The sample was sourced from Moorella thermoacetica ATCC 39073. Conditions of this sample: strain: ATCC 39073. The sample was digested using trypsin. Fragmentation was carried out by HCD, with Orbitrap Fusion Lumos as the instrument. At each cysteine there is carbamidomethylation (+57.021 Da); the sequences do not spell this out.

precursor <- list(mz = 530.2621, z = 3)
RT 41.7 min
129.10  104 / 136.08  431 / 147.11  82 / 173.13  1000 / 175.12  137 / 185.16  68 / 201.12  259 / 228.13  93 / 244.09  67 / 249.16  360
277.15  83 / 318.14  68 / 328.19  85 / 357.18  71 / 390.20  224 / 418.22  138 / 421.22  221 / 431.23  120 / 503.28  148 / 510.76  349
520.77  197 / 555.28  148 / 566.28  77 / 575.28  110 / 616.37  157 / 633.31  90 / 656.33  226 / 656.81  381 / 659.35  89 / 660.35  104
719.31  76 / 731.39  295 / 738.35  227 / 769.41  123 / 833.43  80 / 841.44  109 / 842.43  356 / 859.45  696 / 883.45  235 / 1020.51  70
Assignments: y(1) +R 175.12, y(3) +WG 418.22, y(4) +H 555.28, y(5) +T 656.33, y(6) +I 769.41, y(7) +N 883.45, y(8) +H 1020.51, y(8)++ 510.76, y(9)++ +E 575.28, y(10)++ +Y 656.81, y(11)++ +Y 738.35, b(2) +LY 277.15, y(9)-H2O++ 566.28, a(2) 249.16, imm. Y 136.08
Shortlist:
* LYYEHNITHWGR (prob. 99%)
PTMs: none; Molecular formula: C74H101N21O19; Theoretical neutral mass: 1587.7583 Da; Error: +3.9 ppm; Explained intensity: 39%; Bonds covered: 10 of 11; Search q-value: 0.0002; Species: Moorella thermoacetica; Precursor neutral mass: 1587.764 Da; Specificity: one end was not made by the enzyme; Order not shown by the fragments: W10-G11